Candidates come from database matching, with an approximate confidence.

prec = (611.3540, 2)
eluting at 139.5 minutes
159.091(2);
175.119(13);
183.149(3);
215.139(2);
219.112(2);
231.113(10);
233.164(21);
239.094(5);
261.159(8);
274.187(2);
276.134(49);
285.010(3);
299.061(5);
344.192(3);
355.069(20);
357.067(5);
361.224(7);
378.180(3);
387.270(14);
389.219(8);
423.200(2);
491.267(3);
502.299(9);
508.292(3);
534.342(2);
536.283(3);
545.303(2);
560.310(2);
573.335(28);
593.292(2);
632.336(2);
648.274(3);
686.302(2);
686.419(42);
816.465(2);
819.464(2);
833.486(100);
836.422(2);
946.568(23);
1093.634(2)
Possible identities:
1. GAFIFLADLVR | very high
Modifications: none
Formula: C59H92N14O14
Bonds covered: 9 of 10
Organism: Aquifex aeolicus
Annotation:
mz,ion
833.486,y7
276.134,b3
686.419,y6
573.335,y5
946.568,y8
233.164,internal-FI-28
387.270,y3
175.119,y1
502.299,y4
261.159,internal-FI
389.219,b4
361.224,a4
508.292,a5
536.283,b5
1093.634,y9
274.187,y2
219.112,internal-AF
816.465,y7-17

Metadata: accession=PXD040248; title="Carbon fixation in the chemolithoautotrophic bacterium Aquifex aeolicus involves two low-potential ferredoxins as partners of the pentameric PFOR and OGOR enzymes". This sample is of Aquifex aeolicus origin. Cells lysed, total soluble and membrane proteins solubilised in 5% SDS, trypsin digested on S-Trap micro columns; nano-LC C18 (EASY-spray) on Q Exactive Plus, top-10 data-dependent acquisition, Proteome Discoverer/Sequest search. Proteolysis was carried out with trypsin. Ions fragmented via HCD.